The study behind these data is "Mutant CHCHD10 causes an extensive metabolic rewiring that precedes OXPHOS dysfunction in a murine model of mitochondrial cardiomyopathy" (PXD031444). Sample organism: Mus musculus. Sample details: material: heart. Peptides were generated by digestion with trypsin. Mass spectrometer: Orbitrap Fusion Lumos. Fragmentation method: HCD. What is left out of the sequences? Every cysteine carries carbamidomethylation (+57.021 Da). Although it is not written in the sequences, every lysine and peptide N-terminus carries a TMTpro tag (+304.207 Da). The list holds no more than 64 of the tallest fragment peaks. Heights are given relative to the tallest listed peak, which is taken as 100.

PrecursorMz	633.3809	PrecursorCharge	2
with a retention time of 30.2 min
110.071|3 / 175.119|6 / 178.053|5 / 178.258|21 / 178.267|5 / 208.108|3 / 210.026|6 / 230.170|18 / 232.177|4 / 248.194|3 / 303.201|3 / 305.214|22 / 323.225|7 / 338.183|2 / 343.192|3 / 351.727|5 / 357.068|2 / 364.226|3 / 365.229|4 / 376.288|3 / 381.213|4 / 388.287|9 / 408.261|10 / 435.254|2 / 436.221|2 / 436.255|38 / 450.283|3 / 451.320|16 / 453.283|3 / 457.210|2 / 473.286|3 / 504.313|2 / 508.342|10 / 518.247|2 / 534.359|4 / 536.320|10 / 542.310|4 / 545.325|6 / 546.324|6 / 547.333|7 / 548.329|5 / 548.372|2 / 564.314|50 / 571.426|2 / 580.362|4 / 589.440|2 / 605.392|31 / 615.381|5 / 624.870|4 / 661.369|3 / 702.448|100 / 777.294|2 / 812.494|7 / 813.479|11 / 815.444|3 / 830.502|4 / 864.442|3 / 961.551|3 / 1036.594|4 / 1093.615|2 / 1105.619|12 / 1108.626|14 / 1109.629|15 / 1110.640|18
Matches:
  MAGPGPK | 50%
What each peak is: 305.214 (whole tag) | 351.727 (y4 2+) | 408.261 (a1) | 436.255 (b1) | 451.320 (y1) | 536.320 (a3) | 548.372 (y2) | 564.314 (b3) | 605.392 (y3) | 624.870 (p-NH3 2+) | 661.369 (b4) | 702.448 (y4) | 813.479 (y6-NH3) | 815.444 (b6) | 830.502 (y6)